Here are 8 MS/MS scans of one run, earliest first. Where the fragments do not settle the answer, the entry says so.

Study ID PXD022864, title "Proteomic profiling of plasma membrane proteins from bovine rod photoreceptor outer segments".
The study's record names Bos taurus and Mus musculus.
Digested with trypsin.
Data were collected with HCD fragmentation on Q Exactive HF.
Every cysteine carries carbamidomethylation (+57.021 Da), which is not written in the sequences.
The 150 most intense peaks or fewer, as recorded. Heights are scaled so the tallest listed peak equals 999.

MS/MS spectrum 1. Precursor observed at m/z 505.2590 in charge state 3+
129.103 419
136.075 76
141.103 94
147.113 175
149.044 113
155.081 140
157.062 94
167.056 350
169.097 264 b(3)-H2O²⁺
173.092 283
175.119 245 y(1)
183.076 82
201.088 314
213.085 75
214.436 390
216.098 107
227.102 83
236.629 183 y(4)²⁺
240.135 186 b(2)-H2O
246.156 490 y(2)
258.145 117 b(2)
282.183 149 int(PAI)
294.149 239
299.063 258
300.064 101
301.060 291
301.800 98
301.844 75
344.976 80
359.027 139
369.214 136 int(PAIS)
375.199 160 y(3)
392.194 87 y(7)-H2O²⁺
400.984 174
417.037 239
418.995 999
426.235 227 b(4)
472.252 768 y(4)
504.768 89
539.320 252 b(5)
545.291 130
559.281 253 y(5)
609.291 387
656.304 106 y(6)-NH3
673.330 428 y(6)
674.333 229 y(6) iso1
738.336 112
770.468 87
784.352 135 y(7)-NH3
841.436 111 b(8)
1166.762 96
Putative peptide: KEPAISSQNSPEAR
Certainty: 0.99
Runners-up: -
Modifications: none
Formula: C62H104N20O24
Precursor error: +1.3 ppm
Cleavages seen: 9 of 13
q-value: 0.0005
Taxon: Mus musculus
Observed mass: 1512.755 Da

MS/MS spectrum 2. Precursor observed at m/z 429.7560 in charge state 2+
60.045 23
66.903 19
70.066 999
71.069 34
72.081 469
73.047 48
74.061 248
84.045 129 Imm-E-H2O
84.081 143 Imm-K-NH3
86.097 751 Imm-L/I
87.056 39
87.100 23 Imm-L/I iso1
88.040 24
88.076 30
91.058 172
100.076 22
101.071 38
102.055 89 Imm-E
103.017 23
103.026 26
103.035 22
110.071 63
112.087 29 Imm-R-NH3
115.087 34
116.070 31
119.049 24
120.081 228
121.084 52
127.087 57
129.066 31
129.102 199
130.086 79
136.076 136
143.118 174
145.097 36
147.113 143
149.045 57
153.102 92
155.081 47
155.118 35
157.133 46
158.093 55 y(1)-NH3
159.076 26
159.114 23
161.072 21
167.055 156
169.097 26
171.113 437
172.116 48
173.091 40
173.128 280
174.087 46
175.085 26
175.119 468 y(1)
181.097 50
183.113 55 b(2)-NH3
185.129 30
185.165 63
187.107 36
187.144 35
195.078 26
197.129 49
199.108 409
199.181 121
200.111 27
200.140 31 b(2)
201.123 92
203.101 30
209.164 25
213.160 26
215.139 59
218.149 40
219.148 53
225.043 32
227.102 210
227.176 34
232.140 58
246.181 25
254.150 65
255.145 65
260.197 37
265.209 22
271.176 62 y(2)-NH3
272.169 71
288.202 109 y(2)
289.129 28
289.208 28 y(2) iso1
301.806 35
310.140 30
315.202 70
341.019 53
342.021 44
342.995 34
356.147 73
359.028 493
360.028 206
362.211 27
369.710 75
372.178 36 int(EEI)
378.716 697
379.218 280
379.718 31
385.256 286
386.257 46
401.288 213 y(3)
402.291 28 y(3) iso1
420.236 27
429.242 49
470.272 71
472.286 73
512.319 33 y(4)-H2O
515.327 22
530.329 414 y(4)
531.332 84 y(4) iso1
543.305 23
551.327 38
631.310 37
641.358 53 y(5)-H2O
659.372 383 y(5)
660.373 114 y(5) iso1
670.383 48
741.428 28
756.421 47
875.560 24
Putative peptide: KAEEIIR
Certainty: 0.30
Runners-up: KAEEILR (confidence 0.30); KAEELLR (confidence 0.30)
Observed mass: 857.497 Da

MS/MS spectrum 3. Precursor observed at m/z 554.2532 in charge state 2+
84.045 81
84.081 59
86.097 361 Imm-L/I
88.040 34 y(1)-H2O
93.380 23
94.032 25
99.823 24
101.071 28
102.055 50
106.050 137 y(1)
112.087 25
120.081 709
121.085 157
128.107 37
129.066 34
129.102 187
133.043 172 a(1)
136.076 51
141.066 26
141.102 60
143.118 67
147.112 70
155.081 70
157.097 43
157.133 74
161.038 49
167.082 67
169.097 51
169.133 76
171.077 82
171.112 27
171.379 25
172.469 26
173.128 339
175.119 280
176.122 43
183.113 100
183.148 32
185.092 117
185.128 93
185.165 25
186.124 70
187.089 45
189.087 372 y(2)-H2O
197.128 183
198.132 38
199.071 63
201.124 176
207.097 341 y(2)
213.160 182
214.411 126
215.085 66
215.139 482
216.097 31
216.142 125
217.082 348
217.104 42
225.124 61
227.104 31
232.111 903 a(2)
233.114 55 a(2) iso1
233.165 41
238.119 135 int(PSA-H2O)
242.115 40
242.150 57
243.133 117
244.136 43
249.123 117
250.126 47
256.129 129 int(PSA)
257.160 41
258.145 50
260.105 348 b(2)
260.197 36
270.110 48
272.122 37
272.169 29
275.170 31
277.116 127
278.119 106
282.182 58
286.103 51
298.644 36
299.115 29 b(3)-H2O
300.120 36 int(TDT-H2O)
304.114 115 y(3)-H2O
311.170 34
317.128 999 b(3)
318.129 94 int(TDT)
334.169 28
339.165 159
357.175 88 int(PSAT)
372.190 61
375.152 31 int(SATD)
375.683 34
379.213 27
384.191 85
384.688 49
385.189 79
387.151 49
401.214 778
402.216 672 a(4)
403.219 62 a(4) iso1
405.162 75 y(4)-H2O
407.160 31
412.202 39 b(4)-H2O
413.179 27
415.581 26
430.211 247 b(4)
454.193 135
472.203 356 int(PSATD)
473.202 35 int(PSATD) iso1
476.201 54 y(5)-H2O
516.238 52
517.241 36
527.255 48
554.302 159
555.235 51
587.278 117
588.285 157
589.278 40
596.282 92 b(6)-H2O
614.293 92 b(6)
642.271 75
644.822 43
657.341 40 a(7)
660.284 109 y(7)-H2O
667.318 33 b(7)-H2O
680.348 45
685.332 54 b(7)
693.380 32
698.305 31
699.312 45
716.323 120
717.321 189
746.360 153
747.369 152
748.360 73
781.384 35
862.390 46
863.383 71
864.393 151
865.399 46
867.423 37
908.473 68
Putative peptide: CVGLPSATDTS
Certainty: 0.99
Runners-up: -
Modifications: only the fixed ones
Formula: C44H74N12O19S
Precursor error: +0.4 ppm
Cleavages seen: 7 of 10
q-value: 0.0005
Taxon: Mus musculus
Observed mass: 1106.492 Da
Probably mixed in: ELFEADPER (2+), giving y(1) 175.12, b(2) 243.13, y(3) 401.21, y(4) 516.24, y(5) 587.28, y(6) 716.32, y(7) 863.38

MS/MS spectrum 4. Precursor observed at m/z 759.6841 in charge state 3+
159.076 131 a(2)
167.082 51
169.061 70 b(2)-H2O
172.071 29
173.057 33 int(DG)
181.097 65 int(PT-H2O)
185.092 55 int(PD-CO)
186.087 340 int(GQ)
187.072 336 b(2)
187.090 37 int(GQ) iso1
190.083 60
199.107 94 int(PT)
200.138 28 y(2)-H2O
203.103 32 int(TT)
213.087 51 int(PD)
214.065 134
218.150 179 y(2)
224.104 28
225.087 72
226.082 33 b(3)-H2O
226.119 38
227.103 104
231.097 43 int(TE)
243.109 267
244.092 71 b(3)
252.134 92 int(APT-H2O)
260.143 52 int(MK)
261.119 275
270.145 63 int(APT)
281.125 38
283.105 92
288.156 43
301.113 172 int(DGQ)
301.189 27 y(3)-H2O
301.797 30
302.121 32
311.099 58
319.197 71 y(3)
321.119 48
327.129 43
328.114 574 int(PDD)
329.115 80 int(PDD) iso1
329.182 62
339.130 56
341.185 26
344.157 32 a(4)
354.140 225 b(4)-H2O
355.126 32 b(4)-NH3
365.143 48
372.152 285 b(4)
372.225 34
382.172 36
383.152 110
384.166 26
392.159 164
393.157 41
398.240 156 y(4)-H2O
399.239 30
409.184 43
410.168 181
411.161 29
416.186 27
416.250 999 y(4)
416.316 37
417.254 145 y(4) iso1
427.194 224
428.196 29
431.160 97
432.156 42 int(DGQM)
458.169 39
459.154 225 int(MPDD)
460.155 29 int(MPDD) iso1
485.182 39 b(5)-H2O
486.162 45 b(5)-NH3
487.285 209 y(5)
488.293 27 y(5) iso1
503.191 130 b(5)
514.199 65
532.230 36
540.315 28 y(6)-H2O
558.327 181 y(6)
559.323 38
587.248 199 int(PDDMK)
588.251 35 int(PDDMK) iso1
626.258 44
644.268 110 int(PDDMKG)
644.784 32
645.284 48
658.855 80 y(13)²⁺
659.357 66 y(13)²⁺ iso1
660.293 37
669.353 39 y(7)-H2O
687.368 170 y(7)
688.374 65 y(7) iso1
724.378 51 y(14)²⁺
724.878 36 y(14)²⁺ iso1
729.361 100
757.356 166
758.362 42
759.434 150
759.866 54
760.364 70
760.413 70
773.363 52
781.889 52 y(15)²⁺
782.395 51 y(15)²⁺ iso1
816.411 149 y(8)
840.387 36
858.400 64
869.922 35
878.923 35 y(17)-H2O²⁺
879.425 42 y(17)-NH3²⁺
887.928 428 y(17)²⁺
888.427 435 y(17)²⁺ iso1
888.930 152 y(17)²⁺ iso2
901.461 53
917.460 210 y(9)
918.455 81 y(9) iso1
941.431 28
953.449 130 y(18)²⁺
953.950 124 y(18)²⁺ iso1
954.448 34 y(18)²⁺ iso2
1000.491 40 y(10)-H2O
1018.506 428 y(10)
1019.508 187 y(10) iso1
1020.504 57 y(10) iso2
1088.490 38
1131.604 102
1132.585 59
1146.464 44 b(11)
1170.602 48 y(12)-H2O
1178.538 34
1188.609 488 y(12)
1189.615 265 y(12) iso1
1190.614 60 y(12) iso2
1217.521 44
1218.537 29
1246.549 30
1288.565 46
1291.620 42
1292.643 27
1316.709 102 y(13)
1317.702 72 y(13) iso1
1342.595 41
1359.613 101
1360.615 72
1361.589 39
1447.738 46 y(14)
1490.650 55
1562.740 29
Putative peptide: ADGQMPDDMKGITTEEAAPTAK
Certainty: 0.99
Runners-up: -
Modifications: none
Formula: C93H153N25O37S2
Precursor error: +0.2 ppm
Cleavages seen: 18 of 21
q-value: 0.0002
Taxon: Mus musculus
Observed mass: 2276.030 Da

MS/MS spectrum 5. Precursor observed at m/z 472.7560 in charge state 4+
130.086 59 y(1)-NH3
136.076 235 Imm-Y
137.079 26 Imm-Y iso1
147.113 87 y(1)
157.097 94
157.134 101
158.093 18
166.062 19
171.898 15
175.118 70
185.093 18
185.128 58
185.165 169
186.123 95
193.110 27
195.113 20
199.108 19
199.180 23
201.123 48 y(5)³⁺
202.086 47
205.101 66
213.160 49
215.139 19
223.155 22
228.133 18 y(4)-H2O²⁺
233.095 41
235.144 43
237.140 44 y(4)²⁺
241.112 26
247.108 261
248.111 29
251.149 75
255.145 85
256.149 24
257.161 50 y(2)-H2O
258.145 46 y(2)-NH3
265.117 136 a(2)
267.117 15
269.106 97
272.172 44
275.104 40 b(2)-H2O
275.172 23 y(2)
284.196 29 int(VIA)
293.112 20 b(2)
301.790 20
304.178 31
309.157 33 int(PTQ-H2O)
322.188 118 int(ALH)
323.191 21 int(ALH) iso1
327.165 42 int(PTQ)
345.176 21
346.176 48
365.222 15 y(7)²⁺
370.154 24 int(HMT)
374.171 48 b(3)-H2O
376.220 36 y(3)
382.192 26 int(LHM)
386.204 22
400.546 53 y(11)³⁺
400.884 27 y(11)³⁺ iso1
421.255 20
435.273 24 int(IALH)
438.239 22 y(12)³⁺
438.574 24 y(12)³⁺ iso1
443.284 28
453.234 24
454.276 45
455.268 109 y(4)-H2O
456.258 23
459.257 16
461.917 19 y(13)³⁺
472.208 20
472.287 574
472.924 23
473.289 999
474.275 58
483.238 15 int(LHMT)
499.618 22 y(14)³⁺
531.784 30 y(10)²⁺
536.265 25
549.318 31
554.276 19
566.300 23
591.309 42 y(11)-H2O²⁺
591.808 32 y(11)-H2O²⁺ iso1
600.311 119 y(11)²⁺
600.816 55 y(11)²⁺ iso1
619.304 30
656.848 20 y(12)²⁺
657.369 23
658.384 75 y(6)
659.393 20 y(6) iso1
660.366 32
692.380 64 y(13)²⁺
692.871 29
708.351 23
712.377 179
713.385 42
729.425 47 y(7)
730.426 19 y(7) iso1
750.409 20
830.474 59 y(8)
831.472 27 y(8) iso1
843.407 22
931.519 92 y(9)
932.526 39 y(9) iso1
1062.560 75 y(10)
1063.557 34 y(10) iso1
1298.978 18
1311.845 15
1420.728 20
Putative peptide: EYVIALHMTTAGKPTQK
Certainty: 0.99
Runners-up: -
Modifications: none
Formula: C84H138N22O25S
Precursor error: +1.3 ppm
Cleavages seen: 15 of 16
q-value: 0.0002
Taxon: Mus musculus
Observed mass: 1886.995 Da

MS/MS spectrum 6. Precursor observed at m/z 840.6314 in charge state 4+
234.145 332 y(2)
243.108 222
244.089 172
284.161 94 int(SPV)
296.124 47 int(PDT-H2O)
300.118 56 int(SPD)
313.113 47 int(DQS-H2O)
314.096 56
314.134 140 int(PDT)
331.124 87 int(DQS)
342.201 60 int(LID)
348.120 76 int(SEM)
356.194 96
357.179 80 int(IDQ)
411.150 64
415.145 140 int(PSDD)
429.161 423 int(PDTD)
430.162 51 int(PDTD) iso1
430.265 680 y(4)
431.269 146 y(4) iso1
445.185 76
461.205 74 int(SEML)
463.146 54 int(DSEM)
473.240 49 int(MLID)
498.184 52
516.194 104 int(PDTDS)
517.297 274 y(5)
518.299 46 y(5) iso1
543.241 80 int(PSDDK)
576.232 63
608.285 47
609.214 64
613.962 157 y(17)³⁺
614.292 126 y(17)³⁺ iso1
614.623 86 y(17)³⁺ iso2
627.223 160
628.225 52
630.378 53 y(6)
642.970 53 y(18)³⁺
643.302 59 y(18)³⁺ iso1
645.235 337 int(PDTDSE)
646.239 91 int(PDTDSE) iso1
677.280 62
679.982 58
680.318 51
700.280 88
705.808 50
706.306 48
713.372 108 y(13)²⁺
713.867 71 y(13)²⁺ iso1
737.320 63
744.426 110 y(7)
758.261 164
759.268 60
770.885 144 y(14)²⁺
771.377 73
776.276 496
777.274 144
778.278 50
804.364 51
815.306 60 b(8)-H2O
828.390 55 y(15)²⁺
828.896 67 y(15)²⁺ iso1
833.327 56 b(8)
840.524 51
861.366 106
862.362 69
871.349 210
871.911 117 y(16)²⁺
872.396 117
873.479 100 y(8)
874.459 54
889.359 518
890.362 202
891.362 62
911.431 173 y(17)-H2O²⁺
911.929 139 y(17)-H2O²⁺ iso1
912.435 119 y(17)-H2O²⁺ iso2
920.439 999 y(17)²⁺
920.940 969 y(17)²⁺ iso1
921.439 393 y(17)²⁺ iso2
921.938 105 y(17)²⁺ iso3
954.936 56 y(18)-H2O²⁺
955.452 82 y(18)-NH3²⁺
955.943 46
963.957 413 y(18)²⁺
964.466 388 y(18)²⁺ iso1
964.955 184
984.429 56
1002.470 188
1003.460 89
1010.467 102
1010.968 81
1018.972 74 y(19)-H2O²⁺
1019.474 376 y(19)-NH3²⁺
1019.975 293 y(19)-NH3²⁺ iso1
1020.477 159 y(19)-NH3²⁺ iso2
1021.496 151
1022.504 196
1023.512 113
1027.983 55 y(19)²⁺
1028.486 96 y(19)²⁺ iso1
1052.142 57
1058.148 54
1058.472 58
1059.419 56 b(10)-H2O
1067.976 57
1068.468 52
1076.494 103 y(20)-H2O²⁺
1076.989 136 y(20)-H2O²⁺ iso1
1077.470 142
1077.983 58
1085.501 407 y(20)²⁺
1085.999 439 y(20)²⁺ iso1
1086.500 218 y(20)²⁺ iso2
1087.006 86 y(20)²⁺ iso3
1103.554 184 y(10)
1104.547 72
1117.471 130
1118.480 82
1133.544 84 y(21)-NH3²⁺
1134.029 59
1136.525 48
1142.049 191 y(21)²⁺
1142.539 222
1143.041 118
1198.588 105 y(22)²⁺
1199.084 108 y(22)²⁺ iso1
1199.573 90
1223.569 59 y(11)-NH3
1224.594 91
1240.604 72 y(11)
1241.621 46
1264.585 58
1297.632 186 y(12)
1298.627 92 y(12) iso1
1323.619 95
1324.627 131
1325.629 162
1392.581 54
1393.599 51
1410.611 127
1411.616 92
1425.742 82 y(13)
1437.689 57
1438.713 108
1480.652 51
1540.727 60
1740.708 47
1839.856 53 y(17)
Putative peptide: TSPDTDSEMLIDQSPSDDKGHTEENLSPVSK
Certainty: 0.98
Runners-up: -
Modifications: none
Formula: C137H219N37O59S
Precursor error: -0.9 ppm
Cleavages seen: 20 of 30
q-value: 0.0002
Taxon: Mus musculus
Observed mass: 3358.496 Da

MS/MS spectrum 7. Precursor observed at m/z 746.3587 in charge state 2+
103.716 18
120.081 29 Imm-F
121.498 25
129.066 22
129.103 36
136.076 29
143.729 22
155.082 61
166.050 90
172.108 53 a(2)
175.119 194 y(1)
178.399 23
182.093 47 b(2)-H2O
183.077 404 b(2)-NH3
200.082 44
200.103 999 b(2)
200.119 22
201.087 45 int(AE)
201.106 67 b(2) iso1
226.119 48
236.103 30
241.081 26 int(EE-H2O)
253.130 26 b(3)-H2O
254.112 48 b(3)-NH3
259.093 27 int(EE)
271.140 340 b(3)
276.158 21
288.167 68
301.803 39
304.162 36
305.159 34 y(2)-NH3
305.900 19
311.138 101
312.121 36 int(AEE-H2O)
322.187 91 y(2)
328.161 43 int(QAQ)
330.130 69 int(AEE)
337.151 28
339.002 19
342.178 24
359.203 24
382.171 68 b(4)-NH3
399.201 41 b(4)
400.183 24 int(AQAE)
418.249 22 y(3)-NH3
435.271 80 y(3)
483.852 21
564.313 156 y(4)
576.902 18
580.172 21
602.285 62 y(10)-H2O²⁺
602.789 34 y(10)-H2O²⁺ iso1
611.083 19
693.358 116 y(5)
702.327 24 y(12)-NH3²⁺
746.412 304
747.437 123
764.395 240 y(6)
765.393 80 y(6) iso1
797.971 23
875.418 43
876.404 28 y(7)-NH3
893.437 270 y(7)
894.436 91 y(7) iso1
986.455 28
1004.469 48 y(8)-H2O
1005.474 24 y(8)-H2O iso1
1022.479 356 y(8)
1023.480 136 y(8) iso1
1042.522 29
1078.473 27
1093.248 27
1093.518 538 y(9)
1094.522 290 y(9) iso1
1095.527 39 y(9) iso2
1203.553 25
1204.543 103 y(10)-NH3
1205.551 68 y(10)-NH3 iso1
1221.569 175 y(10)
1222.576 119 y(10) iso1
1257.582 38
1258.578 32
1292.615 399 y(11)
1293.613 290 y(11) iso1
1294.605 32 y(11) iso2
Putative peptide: AQAQAEEAEELFR
Certainty: 0.99
Runners-up: -
Modifications: none
Formula: C63H98N18O24
Precursor error: +1.8 ppm
Cleavages seen: 11 of 12
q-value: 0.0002
Taxon: Mus musculus
Observed mass: 1490.703 Da

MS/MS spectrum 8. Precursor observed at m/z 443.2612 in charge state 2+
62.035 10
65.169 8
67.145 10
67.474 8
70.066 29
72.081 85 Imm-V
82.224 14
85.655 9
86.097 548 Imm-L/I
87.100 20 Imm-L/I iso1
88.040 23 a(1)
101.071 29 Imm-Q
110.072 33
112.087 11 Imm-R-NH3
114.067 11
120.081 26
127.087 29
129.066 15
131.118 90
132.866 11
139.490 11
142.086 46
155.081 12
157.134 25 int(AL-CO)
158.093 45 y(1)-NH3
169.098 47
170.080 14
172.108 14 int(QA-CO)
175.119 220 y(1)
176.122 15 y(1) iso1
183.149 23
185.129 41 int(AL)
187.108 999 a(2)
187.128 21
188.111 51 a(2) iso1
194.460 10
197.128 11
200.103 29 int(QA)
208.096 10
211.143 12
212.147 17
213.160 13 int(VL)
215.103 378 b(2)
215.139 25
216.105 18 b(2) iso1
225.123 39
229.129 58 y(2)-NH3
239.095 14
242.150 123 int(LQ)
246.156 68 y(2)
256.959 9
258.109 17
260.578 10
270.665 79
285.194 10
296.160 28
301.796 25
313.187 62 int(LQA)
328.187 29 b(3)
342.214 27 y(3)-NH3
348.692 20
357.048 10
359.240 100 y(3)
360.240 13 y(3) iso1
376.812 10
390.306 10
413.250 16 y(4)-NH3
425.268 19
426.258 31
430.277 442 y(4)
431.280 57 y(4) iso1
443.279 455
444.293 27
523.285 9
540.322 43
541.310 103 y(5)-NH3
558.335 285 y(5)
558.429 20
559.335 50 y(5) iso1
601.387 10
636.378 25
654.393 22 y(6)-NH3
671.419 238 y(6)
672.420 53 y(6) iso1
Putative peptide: DVLQALAR
Certainty: 0.99
Runners-up: -
Modifications: none
Formula: C38H68N12O12
Precursor error: -0.1 ppm
Cleavages seen: 6 of 7
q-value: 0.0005
Observed mass: 884.508 Da